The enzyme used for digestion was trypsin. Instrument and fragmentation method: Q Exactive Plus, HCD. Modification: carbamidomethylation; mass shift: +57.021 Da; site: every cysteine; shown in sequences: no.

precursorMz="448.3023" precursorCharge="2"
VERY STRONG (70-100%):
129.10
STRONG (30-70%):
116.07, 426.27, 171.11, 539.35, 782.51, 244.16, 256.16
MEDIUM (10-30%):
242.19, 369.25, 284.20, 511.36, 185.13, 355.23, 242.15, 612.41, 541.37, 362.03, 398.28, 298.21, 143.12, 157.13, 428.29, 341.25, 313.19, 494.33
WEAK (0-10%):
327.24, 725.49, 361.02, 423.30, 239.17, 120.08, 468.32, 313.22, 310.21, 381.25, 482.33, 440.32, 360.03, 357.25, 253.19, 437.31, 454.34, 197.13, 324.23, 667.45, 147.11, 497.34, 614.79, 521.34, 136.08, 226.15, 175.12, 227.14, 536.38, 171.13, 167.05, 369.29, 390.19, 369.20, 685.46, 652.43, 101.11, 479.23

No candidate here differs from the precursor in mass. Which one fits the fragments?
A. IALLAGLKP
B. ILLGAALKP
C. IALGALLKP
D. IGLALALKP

Answer: D (IGLALALKP).

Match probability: 0.99
Interpreted peaks: 101.11: K immonium | 116.07: y1+ | 143.12: a2+ | 171.11: b2+ | 226.15: y2-H2O+ | 227.14: y2-NH3+ | 242.15: int GLA | 244.16: y2+ | 256.16: int ALA | 284.20: b3+ | 298.21: int LAL | 313.22: int ALK | 327.24: a4+ | 355.23: b4+ | 357.25: y3+ | 369.25: int LALA | 428.29: y4+ | 440.32: a5+ | 468.32: b5+ | 511.36: a6+ | 521.34: b6-H2O+ | 539.35: b6+ | 541.37: y5+ | 612.41: y6+ | 652.43: b7+ | 725.49: y7+ | 782.51: y8+